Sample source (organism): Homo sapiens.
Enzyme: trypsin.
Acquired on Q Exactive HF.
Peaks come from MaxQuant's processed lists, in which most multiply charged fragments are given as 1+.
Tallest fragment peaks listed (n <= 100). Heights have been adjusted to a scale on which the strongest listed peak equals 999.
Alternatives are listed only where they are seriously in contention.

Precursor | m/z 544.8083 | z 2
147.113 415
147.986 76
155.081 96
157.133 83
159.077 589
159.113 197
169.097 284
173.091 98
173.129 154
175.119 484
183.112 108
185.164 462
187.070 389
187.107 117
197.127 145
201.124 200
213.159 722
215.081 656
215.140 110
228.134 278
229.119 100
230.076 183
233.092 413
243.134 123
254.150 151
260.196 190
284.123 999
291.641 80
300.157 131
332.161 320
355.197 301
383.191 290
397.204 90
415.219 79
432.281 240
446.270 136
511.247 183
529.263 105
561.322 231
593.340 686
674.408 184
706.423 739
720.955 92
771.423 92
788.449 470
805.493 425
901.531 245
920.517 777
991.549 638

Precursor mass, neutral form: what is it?
1087.602 Da; that is (m/z − 1.00728) times 2.

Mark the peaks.
y1 +K 147.113, y4 +NKG 446.270, y6 +FI 706.423, y7 +V 805.493, y9 +GE 991.549, b2 +PG 155.081, b3 +E 284.123, b4 +V 383.191, y2-17 187.107, a4 355.197

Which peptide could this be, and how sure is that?
PGEVFINKGK (highly likely, 95%); else PADVIFATVR (less likely, 5%)

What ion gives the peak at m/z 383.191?
The peak at m/z 383.191 is assigned to b4, which represents the first 4 residues (PGEV), charge 1+.

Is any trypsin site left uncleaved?
No cut occurred after K8, so the count is 1.

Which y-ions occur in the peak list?
y1, y4, y6, y7 and y9.

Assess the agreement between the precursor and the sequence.
That is an error of -0.5 ppm, since the calculated m/z is 544.8086.